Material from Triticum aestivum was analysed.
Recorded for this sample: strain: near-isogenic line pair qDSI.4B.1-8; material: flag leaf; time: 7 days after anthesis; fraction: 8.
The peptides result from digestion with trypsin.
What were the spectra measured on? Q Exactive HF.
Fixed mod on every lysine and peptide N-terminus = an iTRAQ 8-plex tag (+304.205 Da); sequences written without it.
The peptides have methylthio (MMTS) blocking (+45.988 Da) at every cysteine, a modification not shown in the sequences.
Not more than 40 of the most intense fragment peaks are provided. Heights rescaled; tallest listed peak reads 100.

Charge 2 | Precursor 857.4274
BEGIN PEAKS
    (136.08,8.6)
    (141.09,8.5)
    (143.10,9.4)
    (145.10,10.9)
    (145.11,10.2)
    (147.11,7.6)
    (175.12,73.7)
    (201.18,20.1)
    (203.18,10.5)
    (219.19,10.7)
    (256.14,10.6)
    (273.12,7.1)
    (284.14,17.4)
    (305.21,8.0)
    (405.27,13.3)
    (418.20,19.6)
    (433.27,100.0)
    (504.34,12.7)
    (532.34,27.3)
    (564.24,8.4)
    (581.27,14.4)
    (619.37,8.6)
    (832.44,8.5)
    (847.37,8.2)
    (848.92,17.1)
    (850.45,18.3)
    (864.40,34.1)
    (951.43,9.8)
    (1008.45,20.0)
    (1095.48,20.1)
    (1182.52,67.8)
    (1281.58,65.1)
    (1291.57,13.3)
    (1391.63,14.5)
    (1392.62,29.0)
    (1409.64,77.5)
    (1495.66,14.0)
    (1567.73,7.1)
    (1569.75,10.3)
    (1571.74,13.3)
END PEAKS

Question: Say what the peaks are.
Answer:
ion	m/z
Imm-Y	136.08
y1	175.12
internal PW-CO	256.14
y2-NH3	273.12
internal PW	284.14
whole tag	305.21
a1	405.27
y4	418.20
b1	433.27
a2	504.34
b2	532.34
y5-NH3	564.24
y5	581.27
b3	619.37
b6-H2O	832.44
y7-NH3	847.37
prec-NH3 2+	848.92
b6	850.45
y7	864.40
y8	951.43
y9	1008.45
y10	1095.48
y11	1182.52
y12	1281.58

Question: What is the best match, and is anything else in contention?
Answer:
1) QVSSGSPWYGADR | 0.99

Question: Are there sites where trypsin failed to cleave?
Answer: The peptide contains none.

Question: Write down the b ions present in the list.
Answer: b1, b2, b3 and b6.

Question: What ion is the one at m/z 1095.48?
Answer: The identity of the m/z 1095.48 peak is y10: the last 10 residues (SGSPWYGADR), charge 1+.